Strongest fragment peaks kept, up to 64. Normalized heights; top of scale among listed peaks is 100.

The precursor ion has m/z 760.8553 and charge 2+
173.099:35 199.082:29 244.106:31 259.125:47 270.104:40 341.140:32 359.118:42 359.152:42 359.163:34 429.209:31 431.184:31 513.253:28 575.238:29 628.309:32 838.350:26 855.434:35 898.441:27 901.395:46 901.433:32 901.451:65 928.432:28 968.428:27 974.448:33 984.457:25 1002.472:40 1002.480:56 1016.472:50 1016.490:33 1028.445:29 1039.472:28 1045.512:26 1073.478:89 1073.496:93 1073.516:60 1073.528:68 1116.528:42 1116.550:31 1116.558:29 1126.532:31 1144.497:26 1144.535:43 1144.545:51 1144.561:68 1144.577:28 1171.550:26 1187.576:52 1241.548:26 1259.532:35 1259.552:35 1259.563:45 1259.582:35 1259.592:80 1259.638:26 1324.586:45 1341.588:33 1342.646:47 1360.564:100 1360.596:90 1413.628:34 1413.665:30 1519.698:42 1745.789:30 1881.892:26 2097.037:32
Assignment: NEDLRSWTAADTAA 98%
Elemental formula: C63H97N19O25
Explained intensity: 30%
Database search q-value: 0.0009
Fragment annotation: 359.118 b3 | 628.309 b5 | 901.433 b7 | 1002.472 b8 | 1073.496 b9 | 1144.535 b10 | 1259.563 b11 | 1360.596 b12 | 359.152 y4-H2O | 1144.577 y11-H2O | 1259.592 y12-H2O | 984.457 b8-H2O | 1126.532 b10-H2O | 1241.548 b11-H2O | 1342.646 b12-H2O | 1413.628 b13-H2O | 1045.512 a9 | 1116.550 a10

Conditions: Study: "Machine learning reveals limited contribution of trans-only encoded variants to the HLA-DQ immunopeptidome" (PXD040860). The sample originates from Homo sapiens. Sample conditions: run type: fraction series; strain: IHW09100; material: HLA-homozygous B lymphoblastoid cells; medium: RPMI with 15% fetal bovine serum and sodium pyruvate; extract: HLA-DQ-bound peptides (SPVL3 antibody affinity eluate); fraction: RP-HPLC fraction 19. The samples were not digested with a protease. Tandem mass spectra were obtained on TripleTOF 5600.